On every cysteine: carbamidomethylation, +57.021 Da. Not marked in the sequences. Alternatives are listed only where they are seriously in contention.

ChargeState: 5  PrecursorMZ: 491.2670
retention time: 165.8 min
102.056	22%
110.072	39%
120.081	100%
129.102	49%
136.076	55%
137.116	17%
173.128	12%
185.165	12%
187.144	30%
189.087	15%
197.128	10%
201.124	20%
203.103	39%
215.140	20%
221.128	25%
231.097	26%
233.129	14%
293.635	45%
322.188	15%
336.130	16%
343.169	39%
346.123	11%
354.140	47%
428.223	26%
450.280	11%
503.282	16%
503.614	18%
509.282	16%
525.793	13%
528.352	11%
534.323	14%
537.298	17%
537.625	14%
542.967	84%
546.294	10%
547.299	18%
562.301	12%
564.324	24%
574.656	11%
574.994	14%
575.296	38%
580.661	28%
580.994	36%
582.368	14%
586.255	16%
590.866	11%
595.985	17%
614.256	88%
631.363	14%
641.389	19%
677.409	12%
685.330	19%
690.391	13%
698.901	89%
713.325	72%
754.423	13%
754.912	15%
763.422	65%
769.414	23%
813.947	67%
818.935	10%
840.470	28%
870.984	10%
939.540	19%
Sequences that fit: {"SQ(deam)HPYVLTEDTLKVYLNKFR": "99%"}
Modified residues: deamidation on Q2; Molecular formula: C113H174N28O33; Monoisotopic mass: 2451.2798 Da; Error: +7.7 ppm; Intensity explained: 69%; Backbone bonds with an ion: 15 of 19; Measured neutral mass: 2451.299 Da; Residues whose order the peaks leave open: S1-H3, P4-Y5, F19-R20
Labelled peaks: immonium F 120.081 | y11^2+ 698.901 | b5 614.256 | y13^3+ 542.967 | b6 713.325 | y13^2+ 813.947 | y12^2+ 763.422 | immonium Y 136.076 | b3 354.140 | TE-CO internal 203.103 | immonium H 110.072 | y14^3+ isotope 580.994 | LT-CO internal 187.144 | y6 840.470 | y14^3+ 580.661 | TE internal 231.097 | y4 564.324 | immonium E 102.056 | LT internal 215.140 | y7 939.540 | a6 685.330 | y10^2+ 641.389 | y4-NH3 547.299 | y12^3+ 509.282 | b3-H2O 336.130 | y12-NH3^2+ 754.912 | y2 322.188 | a2 189.087 | y8^2+ 534.323 | y11-NH3^2+ 690.391 | y12-H2O^2+ 754.423 | y5 677.409 | y3 450.280 | TED internal 346.123 | y9^2+ 590.866 | LT-H2O internal 197.128

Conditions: organism=Homo sapiens. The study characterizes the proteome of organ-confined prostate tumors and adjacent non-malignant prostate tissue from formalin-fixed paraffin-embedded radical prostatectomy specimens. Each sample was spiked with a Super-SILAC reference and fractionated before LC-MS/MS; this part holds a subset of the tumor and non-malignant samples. The protease here was trypsin. Fragmentation | HCD.